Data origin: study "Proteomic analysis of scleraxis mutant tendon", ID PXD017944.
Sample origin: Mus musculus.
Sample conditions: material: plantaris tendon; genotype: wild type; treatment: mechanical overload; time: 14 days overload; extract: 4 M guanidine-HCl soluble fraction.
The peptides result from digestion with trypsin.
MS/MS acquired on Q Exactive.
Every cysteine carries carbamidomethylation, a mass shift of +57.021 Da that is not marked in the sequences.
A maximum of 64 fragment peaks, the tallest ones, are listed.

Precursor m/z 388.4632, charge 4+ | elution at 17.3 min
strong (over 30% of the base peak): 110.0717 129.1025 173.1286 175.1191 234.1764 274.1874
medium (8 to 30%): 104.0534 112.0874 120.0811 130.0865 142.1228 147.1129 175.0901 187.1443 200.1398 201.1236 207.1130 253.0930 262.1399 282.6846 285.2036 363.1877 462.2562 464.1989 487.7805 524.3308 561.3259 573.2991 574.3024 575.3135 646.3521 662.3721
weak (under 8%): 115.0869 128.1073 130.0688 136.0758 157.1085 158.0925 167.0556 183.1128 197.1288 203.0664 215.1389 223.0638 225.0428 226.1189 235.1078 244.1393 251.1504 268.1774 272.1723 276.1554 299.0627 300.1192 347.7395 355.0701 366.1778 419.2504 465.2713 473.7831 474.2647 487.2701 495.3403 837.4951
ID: RKPLNIDHLSDDK
Confidence in the match: almost certain
Mods: none; Formula: C66H111N21O22; Mass error: +1.6 ppm; Intensity explained: 29%; Backbone bonds with an ion: 7 of 12; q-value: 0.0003; Neutral mass: 1549.824 Da; Order not shown by the fragments: R1-K2, P3-L4, N5-D7, S10-D11
Identified fragments:
110.0717 immonium H
129.1025 y1-H2O
147.1129 y1
262.1399 y2
130.0865 y1-NH3
285.2036 b2
464.1989 y4
112.0874 immonium R-NH3
487.7805 b8++
837.4951 b7
268.1774 b2-NH3
366.1778 int IDH
495.3403 b4
419.2504 b7++